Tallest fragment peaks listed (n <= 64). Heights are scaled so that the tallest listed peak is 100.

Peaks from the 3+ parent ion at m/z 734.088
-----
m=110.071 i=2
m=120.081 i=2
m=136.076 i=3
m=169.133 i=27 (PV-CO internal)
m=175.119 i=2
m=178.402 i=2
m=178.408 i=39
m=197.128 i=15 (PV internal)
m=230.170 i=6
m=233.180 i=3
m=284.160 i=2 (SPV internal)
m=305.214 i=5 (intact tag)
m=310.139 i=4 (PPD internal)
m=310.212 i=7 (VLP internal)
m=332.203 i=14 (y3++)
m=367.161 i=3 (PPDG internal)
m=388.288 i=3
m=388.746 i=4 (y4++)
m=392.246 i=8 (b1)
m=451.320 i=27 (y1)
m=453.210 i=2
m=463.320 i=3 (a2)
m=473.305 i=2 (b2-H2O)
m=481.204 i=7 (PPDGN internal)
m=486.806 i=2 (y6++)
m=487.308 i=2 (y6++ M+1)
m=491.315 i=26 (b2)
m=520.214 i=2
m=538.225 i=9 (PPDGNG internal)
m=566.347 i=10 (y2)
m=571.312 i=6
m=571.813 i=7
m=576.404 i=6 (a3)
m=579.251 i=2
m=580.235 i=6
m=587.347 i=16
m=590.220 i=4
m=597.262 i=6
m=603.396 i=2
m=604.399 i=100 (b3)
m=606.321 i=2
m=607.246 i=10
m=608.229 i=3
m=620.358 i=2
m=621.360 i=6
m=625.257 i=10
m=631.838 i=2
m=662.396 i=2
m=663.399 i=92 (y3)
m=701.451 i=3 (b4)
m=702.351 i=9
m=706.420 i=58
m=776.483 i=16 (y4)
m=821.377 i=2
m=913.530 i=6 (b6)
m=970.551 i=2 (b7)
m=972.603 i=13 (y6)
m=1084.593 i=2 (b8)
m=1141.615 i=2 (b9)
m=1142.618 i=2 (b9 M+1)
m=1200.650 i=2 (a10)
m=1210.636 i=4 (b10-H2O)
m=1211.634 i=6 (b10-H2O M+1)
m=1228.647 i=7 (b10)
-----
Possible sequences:
1) [+304.2071]-SVLPPDGNGSPVLPDK[+304.2071] | 99%
Mods: a TMTpro tag on the N-terminus and a TMTpro tag on K16 | Monoisotopic mass: 2199.2396 Da | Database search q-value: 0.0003 | Protein match: ADP-ribosylation factor-like protein 6-interacting protein 6 (ARL6IP6, Q8N6S5) | Residues: 71-86 | Species: Homo sapiens | Observed mass: 2199.242 Da | Residues the ladder does not order: P5-D6, P11-V12

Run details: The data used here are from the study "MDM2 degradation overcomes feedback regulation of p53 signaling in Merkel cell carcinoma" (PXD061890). The sample was obtained from Homo sapiens. Digestion enzyme: trypsin. Peptides were fragmented with HCD and the spectra were recorded on Orbitrap Fusion Lumos.